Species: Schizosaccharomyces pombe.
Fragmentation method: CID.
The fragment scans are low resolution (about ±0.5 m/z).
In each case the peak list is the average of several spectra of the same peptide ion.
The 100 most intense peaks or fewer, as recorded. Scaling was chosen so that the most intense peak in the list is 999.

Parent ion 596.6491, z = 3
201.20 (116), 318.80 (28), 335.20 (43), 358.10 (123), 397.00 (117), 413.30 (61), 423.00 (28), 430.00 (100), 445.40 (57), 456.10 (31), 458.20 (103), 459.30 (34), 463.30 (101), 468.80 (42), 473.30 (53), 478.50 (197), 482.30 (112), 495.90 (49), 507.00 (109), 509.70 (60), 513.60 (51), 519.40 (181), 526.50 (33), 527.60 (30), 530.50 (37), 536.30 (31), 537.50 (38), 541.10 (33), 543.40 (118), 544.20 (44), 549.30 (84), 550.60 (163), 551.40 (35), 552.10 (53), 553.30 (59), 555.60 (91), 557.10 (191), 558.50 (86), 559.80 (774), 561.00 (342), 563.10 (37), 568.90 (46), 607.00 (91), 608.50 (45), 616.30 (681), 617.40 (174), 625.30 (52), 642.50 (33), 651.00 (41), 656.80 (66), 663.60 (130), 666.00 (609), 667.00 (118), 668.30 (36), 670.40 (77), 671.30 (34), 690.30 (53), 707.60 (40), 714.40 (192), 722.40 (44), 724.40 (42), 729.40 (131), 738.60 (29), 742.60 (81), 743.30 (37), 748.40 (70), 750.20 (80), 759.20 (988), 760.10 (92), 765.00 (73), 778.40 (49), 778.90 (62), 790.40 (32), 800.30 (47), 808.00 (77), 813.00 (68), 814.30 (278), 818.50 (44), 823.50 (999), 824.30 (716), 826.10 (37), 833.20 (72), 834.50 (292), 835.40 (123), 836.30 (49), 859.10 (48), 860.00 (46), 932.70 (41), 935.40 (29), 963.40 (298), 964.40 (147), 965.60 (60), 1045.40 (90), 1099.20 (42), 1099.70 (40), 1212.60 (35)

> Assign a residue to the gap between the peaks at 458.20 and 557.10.
The residue matching the gap of 98.90 is valine (V), residue mass 99.07.

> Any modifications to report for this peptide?
Negative.

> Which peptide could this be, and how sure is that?
AAEWVIYHELIQTSK
Estimated confidence: high, 99%

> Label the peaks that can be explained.
* 335.20 = y(3)+
* 458.20 = b(4)+
* 459.30 = b(4)+ M+1
* 463.30 = y(4)+
* 478.50 = y(8)++
* 549.30 = y(13)+++
* 550.60 = b(9)++
* 557.10 = b(5)+
* 559.80 = y(9)++
* 607.00 = b(10)++
* 616.30 = y(10)++
* 663.60 = b(11)++
* 666.00 = y(11)++
* 670.40 = b(6)+
* 671.30 = b(6)+ M+1
* 759.20 = y(12)++
* 818.50 = y(7)+
* 823.50 = y(13)++
* 859.10 = y(14)++
* 1212.60 = b(10)+

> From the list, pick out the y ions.
y3, y4, y7, y8, y9, y10, y11, y12, y13 and y14.

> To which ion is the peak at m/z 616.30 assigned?
For m/z 616.30, the assignment is y(10)++: the last 10 residues (IYHELIQTSK), charge 2+.

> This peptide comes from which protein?
Pre-mRNA-splicing factor ATP-dependent RNA helicase prp22 (prp22, O42643), residues 1092 to 1106.

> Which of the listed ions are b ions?
b4, b5, b6, b9, b10 and b11.